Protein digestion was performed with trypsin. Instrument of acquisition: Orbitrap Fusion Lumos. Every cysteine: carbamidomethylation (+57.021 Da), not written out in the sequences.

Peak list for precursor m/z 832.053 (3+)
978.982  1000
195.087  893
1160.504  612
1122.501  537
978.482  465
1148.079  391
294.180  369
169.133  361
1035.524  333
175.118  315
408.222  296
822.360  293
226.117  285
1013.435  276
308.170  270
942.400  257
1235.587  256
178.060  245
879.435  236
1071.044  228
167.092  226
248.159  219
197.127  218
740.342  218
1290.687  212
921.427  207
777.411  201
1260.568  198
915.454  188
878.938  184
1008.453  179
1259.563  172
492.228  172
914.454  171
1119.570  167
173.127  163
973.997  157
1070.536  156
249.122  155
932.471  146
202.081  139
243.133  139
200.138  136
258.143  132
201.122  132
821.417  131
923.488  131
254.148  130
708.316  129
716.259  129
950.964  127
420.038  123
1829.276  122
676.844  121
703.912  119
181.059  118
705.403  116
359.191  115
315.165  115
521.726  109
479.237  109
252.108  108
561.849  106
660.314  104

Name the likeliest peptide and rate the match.
KDTTDFNVSNIVFASDFTDETK
Estimated confidence: near certain, 99%

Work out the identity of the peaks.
{"226.117": "b2-H2O", "248.159": "y2", "315.165": "internal SNI", "359.191": "y3-H2O", "492.228": "y4", "708.316": "b6", "740.342": "y6", "822.360": "b7", "921.427": "b8", "942.400": "y8", "1008.453": "b9", "1013.435": "y9", "1122.501": "b10", "1160.504": "y10", "1235.587": "b11", "1259.563": "y11", "1260.568": "y11 iso1"}